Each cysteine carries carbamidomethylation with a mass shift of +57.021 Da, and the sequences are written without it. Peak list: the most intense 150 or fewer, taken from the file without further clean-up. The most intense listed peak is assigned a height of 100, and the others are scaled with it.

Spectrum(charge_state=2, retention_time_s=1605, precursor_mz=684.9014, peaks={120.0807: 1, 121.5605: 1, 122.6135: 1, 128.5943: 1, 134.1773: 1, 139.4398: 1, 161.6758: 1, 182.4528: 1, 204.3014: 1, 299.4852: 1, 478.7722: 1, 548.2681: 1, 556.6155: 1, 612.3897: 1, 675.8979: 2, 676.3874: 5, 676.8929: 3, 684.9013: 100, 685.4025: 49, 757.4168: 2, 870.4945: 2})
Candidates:
#1 RLTAVSELPLNR: 0.60
#2 something unlisted: 0.40
Explained peaks:
- 612.39: y5
- 675.90: precursor-H2O^2
- 676.39: precursor-NH3^2
- 676.89: precursor-NH3^2+i
- 684.90: precursor^2
- 685.40: precursor^2+i
- 757.42: b7
- 870.49: b8

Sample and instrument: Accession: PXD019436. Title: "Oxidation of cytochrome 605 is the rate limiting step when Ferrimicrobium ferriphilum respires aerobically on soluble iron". The sample is from Ferrimicrobium acidiphilum DSM 19497. Experimental condition: strain: DSM 19497; material: cells. The proteins underwent trypsin digestion. Instrument: Orbitrap Fusion (fragmentation by HCD).